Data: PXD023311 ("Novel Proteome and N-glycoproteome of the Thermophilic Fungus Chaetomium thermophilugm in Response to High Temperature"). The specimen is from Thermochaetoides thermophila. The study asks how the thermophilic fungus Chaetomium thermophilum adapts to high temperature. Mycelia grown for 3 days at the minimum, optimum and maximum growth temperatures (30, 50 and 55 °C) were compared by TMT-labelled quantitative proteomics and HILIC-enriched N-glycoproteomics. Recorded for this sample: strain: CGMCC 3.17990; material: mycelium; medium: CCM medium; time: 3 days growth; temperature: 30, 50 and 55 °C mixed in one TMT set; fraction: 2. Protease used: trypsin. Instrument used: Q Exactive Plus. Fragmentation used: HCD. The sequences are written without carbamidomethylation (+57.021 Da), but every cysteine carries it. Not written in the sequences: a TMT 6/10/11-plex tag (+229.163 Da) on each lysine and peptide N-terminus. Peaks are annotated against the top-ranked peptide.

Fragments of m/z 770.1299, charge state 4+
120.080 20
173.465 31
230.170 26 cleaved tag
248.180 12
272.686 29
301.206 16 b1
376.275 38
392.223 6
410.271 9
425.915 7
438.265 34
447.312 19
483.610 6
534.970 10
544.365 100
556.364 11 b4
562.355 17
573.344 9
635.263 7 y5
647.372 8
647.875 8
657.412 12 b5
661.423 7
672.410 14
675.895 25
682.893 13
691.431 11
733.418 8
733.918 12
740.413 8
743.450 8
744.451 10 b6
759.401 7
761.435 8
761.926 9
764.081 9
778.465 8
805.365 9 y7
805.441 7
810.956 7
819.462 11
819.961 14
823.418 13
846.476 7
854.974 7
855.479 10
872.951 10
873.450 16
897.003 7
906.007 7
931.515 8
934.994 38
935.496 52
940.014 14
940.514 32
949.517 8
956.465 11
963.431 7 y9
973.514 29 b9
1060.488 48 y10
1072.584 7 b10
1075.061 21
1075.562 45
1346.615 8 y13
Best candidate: ALAATSGGDVATAETSVSAQPSAGLSDEER (fairly confident)
Theoretical neutral mass: 3076.4999 Da
Precursor mass error: -3.1 ppm
Bonds covered: 11 of 29
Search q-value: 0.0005
Protein: Protein MLP1 homolog (MLP1, G0SA56)
Organism: Chaetomium thermophilum
Observed mass: 3076.490 Da
Stretches of unproven order: L2-A4, G7-D9, A11-V17, S18-Q20, S22-A23, G24-L25, S26-R30